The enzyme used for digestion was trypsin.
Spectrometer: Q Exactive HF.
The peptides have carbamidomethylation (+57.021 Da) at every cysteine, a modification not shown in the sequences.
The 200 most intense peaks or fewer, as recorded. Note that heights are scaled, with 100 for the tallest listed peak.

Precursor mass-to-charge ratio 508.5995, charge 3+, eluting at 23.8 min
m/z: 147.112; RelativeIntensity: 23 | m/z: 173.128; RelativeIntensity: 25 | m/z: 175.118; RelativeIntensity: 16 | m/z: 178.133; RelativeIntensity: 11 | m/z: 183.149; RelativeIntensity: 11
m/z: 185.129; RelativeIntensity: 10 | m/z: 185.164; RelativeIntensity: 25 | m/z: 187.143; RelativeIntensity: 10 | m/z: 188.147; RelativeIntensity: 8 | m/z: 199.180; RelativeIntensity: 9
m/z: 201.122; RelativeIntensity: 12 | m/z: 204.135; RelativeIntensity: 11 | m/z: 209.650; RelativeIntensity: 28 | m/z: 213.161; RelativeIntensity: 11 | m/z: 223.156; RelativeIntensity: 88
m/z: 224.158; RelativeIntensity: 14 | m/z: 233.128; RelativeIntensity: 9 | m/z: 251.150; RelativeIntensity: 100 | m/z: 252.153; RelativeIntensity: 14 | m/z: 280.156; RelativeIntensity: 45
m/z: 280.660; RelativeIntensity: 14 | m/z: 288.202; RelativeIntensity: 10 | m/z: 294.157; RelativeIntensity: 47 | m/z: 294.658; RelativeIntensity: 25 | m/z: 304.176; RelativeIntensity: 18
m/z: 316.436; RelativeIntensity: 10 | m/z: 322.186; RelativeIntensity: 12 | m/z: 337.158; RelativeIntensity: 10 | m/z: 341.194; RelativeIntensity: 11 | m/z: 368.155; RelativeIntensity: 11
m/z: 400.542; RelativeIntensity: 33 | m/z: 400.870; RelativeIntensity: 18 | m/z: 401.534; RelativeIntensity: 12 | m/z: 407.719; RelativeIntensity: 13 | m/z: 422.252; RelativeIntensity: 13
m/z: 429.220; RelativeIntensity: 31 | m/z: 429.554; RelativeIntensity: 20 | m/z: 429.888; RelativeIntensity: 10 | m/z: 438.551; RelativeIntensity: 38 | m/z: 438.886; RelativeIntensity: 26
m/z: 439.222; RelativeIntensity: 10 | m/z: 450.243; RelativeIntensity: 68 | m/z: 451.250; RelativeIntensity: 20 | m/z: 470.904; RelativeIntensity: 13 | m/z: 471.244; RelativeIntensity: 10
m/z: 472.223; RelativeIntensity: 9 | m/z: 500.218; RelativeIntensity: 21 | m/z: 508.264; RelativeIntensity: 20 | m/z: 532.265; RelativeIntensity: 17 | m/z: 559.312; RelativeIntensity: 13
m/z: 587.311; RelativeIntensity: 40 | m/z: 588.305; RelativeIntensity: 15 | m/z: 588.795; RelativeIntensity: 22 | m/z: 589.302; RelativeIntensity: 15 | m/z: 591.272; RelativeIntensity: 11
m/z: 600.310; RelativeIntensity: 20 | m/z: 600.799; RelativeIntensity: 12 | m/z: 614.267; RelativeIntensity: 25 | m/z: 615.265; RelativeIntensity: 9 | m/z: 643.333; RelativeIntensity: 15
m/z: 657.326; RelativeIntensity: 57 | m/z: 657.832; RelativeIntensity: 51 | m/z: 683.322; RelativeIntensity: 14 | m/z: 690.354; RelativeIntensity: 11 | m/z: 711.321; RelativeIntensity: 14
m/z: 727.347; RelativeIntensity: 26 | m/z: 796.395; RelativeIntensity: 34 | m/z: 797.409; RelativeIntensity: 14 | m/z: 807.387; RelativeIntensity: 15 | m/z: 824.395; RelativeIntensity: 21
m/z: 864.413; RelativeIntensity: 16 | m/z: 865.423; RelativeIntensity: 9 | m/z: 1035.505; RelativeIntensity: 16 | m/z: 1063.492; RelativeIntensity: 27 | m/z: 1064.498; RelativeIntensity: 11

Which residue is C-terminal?
Residue: arginine (R).

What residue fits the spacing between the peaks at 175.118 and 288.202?
The step is 113.084; leucine or isoleucine (L/I) has residue mass 113.084 and matches it.

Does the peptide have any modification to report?
None to report.

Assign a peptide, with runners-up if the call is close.
IHPLSQASGGSSNIR
Conf.: 90%

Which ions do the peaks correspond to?
y1 (175.12), a2 (223.16), a2 isotope (224.16), b2 (251.15), b2 isotope (252.15), y2 (288.20), y14+++ (470.90), y11++ (532.27), y12++ (588.80), y12++ isotope (589.30), y7 (690.35), b11 (1035.51), y11 (1063.49), y11 isotope (1064.50)